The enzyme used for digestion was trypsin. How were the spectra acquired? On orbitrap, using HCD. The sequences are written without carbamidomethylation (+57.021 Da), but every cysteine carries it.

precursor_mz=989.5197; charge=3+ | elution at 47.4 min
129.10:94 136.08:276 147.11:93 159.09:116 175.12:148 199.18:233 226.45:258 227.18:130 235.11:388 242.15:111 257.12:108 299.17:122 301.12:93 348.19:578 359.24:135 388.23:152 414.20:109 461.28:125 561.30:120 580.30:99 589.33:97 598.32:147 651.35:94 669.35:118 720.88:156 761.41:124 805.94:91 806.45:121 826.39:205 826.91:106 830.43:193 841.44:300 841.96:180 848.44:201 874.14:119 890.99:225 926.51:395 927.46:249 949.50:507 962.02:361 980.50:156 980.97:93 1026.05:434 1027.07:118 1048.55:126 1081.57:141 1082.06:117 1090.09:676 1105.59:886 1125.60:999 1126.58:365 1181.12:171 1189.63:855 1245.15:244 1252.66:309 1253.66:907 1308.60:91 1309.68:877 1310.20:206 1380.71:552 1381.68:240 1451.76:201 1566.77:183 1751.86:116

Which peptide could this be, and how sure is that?
YALLQQAQQAAVAAVRPGVTAEQVDAAAR
Confidence in the match: probable

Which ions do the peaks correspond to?
y23^2 at 1125.60, y25^2 at 1253.66, y24^2 at 1189.63, y22^2 at 1090.09, b3 at 348.19, y21^2 at 1026.05, y19^2 at 926.51, b2 at 235.11, y20^2 at 962.02, y17^2 at 841.44, imm. Y at 136.08, y25-NH3^2 at 1245.15, int(LL-CO) at 199.18, y18^2 at 890.99, y26^2 at 1310.20, y24-NH3^2 at 1181.12, y14^2 at 720.88, y4 at 388.23, y1 at 175.12, y22-NH3^2 at 1081.57, int(LL) at 227.18, b4 at 461.28, y15-H2O^2 at 761.41, int(LQ) at 242.15, int(QQ) at 257.12, b5 at 589.33, y16^2 at 805.94

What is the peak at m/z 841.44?
m/z 841.44 is identified as y17^2, representing the last 17 residues (AAVRPGVTAEQVDAAAR), charge 2+.

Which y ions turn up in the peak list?
y1, y4, y14, y16, y17, y18, y19, y20, y21, y22, y23, y24, y25 and y26.

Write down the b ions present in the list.
b2, b3, b4 and b5.

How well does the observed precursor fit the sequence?
With a calculated m/z of 989.5317, the error comes to -12.2 ppm.